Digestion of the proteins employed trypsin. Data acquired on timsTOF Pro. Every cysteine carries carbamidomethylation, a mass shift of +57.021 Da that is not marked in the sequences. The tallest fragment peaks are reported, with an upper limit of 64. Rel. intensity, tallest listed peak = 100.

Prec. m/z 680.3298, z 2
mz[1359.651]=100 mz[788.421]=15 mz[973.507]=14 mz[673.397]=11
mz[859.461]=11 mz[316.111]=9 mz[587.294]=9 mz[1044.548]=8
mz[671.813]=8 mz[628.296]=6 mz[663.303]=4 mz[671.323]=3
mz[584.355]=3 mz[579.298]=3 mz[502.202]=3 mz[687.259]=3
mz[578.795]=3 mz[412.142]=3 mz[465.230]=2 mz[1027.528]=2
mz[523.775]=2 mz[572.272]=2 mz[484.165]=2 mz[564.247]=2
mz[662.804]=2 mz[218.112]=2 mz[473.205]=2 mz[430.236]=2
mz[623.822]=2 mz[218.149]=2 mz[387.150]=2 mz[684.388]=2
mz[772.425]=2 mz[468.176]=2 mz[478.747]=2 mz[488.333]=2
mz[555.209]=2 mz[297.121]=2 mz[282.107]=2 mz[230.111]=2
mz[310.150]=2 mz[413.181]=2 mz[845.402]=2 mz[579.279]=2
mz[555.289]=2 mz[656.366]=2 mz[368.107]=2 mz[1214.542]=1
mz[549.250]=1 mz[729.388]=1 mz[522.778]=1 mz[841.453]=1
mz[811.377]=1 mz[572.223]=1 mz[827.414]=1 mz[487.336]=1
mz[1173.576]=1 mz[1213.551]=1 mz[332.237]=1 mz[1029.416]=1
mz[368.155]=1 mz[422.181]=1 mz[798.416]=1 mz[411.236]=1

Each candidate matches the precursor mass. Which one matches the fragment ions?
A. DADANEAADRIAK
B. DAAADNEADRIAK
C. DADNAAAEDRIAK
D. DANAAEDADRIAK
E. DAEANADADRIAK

Option E: DAEANADADRIAK. A count of matched b and y ions gives 8 for A, 8 for B, 6 for C, 10 for D and 17 for E.

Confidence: 0.99
Peak identities: 218.149 -> y(2) +AK, 487.336 -> y(4) +RI, 673.397 -> y(6) +AD, 788.421 -> y(7) +D, 859.461 -> y(8) +A, 430.236 -> y(8)^2, 973.507 -> y(9) +N, 1044.548 -> y(10) +A, 522.778 -> y(10)^2, 1173.576 -> y(11) +E, 587.294 -> y(11)^2, 316.111 -> b(3) +DAE, 387.150 -> b(4) +A, 572.223 -> b(6) +NA, 687.259 -> b(7) +D, 1029.416 -> b(10) +ADR, 1213.551 -> b(12) +IA, 584.355 -> y(5)-H2O, 656.366 -> y(6)-NH3, 841.453 -> y(8)-H2O, 478.747 -> y(9)-NH3^2, 1027.528 -> y(10)-NH3, 578.795 -> y(11)-NH3^2, 484.165 -> b(5)-NH3, 555.209 -> b(6)-NH3, 671.323 -> precursor-H2O^2, 671.813 -> precursor-NH3^2, 1359.651 -> precursor, 579.298 -> y(11)-NH3^2+i